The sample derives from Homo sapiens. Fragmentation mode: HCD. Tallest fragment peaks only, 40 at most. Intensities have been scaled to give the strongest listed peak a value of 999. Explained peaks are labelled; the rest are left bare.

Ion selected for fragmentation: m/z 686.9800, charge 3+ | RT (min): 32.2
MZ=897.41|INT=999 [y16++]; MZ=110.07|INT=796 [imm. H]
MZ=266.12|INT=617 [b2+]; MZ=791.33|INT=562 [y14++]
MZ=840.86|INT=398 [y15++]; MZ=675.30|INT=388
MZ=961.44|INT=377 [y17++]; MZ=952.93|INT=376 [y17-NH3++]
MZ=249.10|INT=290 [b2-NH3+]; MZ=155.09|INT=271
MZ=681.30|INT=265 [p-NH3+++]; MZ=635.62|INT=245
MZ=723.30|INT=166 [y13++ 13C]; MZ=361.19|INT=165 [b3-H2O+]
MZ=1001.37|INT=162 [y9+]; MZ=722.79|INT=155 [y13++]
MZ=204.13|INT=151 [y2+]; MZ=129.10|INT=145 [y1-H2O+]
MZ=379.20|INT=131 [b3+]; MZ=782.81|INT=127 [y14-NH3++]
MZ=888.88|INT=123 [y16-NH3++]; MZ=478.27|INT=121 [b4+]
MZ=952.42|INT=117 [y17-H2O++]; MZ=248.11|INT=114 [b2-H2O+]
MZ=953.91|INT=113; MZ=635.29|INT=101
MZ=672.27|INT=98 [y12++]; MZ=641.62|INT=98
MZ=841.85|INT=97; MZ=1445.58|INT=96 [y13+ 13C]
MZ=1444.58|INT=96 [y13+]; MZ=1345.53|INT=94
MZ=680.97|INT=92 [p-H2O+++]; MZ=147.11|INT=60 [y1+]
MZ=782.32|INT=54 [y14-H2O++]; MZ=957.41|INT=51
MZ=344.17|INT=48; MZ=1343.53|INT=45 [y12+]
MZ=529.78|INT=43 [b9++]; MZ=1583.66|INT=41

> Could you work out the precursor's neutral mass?
2057.918 Da, calculated as (m/z − 1.00728) × 3.

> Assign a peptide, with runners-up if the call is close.
HQIVHTGERPHGC[+57.0215]GEC[+57.0215]GK (confidence 99%)

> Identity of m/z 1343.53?
Peak at m/z 1343.53, assigned y12+: the last 12 residues (GERPHGCGECGK), charge 1+.

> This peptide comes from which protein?
Zinc finger protein 792 (ZNF792, Q3KQV3), residues 440 to 457.